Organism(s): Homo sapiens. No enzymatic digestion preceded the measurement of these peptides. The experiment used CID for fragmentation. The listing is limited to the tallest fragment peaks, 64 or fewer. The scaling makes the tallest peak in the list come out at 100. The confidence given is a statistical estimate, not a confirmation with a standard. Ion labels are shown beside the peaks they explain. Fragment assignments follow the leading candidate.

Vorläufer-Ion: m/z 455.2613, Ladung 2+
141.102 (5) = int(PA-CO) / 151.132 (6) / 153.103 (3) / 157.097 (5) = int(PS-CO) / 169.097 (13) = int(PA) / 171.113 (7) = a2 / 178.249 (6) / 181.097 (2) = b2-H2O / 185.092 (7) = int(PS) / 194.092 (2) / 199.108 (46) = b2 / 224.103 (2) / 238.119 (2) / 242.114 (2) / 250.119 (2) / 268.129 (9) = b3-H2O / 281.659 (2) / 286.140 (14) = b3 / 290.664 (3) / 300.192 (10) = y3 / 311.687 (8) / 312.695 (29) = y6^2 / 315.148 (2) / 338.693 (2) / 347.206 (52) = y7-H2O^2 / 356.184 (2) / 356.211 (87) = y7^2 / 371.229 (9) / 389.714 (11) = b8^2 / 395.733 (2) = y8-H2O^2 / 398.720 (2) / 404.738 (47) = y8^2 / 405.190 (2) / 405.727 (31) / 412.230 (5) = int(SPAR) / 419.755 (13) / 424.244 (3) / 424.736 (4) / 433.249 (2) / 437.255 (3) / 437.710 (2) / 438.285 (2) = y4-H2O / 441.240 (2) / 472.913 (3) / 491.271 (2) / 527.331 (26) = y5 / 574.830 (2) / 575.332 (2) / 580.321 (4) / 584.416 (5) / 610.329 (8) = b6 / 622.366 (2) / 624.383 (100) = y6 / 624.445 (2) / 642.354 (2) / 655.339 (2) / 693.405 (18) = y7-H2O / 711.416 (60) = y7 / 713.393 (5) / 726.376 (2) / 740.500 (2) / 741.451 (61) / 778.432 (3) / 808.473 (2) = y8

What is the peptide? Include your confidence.
TPSPARPAL, probability 99%